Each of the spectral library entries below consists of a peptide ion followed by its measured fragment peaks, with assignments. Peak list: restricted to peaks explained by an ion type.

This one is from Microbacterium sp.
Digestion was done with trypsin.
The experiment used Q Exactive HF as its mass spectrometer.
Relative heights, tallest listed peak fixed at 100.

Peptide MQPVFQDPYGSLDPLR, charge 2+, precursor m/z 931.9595
1. 136.076/3 "immonium Y"
2. 169.134/69 "internal PV-CO"
3. 175.119/22 "y1"
4. 197.129/56 "internal PV"
5. 232.112/2 "a2"
6. 243.080/19 "b2-NH3"
7. 260.106/55 "b2"
8. 276.134/9 "internal FQ"
9. 288.204/8 "y2"
10. 344.197/19 "internal PVF"
11. 357.160/3 "b3"
12. 367.243/3 "y3-H2O"
13. 368.232/2 "y3-NH3"
14. 385.256/100 "y3"
15. 391.160/15 "internal FQD"
16. 428.232/2 "a4"
17. 456.232/6 "b4"
18. 472.258/8 "internal QPVF"
19. 500.286/3 "y4"
20. 587.281/25 "internal PVFQD"
21. 700.396/3 "y6"
22. 757.425/7 "y7"
23. 1017.538/89 "y9"
24. 1018.539/91 "y9+i"
25. 1132.570/21 "y10"
26. 1133.568/26 "y10+i"
27. 1243.582/3 "y11-NH3"
28. 1260.620/9 "y11"
29. 1407.692/20 "y12"
30. 1603.825/11 "y14"
Probability correct: 0.99

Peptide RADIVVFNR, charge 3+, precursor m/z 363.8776
1. 86.097/100 "immonium L/I"
2. 120.081/84 "immonium F"
3. 175.119/36 "y1"
4. 343.172/74 "b3"
5. 436.232/41 "y3"
6. 456.257/58 "b4"
7. 535.300/38 "y4"
8. 555.322/35 "b5"
Probability correct: 0.99

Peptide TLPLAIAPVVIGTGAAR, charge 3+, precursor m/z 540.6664
1. 175.119/31 "y1"
2. 183.150/27 "internal LP-CO"
3. 187.145/81 "a2"
4. 211.144/25 "internal LP"
5. 215.139/13 "b2"
6. 282.182/45 "internal PLA"
7. 353.218/8 "internal AIAP"
8. 374.215/11 "y4"
9. 395.265/15 "internal LPLA"
10. 466.303/34 "internal PLAIA"
11. 475.259/11 "y5"
12. 514.278/16 "y6-H2O"
13. 532.282/100 "y6"
14. 645.368/29 "y7"
15. 646.381/23 "y14-NH3^2"
16. 662.424/34 "b7-H2O"
17. 744.443/15 "y8"
18. 940.548/9 "y10"
Probability correct: 0.99

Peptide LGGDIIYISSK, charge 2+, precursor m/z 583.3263
1. 84.081/10 "immonium K-NH3"
2. 86.097/100 "immonium L/I"
3. 129.103/12 "y1-H2O"
4. 136.076/10 "immonium Y"
5. 143.117/8 "a2"
6. 147.113/4 "y1"
7. 171.113/24 "b2"
8. 228.134/4 "b3"
9. 230.079/3 "internal GGD"
10. 234.145/6 "y2"
11. 277.155/3 "internal IY"
12. 286.139/3 "internal GDI"
13. 315.165/7 "a4"
14. 321.176/15 "y3"
15. 343.161/17 "b4"
16. 428.252/3 "a5"
17. 434.260/6 "y4"
18. 456.246/2 "b5"
19. 597.323/16 "y5"
20. 710.408/15 "y6"
21. 823.492/4 "y7"
22. 995.544/10 "y9"
23. 1052.567/17 "y10"
Probability correct: 0.99

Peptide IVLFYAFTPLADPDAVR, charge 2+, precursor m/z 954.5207
1. 136.076/14 "immonium Y"
2. 175.120/19 "y1"
3. 185.165/14 "a2"
4. 213.160/71 "b2"
5. 233.164/11 "internal LF-CO"
6. 261.161/8 "internal LF"
7. 311.139/7 "internal FY"
8. 326.244/23 "b3"
9. 345.225/10 "y3"
10. 360.232/12 "internal VLF"
11. 424.225/9 "internal LFY"
12. 557.305/100 "y5"
13. 1054.554/24 "y10"
14. 1201.613/45 "y11"
15. 1272.660/31 "y12"
16. 1435.715/24 "y13"
Probability correct: 0.99